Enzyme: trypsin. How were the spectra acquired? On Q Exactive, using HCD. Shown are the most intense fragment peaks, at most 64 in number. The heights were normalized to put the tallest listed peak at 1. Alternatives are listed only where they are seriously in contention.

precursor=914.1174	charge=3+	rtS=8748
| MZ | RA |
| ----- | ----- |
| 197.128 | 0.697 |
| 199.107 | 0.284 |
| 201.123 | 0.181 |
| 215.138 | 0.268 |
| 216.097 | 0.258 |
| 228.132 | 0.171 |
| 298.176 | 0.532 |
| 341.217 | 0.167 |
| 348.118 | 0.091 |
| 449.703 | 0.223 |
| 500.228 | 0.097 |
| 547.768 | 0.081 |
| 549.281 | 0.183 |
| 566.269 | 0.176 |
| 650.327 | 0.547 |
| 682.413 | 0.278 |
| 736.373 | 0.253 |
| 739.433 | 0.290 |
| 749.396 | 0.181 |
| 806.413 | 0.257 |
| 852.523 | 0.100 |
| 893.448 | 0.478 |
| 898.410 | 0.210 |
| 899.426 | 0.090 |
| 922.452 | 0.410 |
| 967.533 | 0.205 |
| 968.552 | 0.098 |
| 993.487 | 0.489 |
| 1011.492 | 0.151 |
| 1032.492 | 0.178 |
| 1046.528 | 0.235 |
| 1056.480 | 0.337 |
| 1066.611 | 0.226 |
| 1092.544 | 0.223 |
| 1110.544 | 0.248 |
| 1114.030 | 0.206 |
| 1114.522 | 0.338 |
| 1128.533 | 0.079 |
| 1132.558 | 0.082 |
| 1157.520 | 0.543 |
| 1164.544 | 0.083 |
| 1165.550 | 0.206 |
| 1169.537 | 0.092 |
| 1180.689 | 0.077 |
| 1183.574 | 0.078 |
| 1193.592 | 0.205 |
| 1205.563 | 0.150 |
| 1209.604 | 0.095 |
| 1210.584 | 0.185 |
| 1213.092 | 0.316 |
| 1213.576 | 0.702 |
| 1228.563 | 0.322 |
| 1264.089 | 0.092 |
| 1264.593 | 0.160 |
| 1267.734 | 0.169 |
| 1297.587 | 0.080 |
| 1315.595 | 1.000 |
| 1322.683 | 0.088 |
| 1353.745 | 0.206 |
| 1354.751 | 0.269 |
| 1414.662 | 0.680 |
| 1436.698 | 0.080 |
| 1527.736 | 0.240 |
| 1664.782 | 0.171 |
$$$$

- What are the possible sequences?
  LTTPTYGDLNHLVSATM(diox)SGVTTC(cam)LR
Confidence in the match: 0.90

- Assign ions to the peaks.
  549.281 -> y(4); 650.327 -> y(5); 749.396 -> y(6); 806.413 -> y(7); 893.448 -> y(8); 1056.480 -> y(9); 1157.520 -> y(10); 1228.563 -> y(11); 1315.595 -> y(12); 1414.662 -> y(13); 1527.736 -> y(14); 1032.492 -> y(19)(2+); 1114.030 -> y(20)(2+); 1164.544 -> y(21)(2+); 215.138 -> b(2); 1213.576 -> b(11); 1297.587 -> y(12)-18; 197.128 -> b(2)-18; 298.176 -> b(3)-18; 199.107 -> int TP; 201.123 -> int VT; 228.132 -> int LN

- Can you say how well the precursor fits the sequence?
  Against the calculated m/z of 914.1142, the error is +3.5 ppm.

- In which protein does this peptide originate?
  Tubulin beta-4A chain (Tubb4a, Q9D6F9), residues 217 to 241 (not unique: other genes encoding it, 4).

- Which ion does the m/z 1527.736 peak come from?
  The ion y(14) gives the peak at m/z 1527.736; it corresponds to the last 14 residues (LVSATMSGVTTCLR), charge 1+.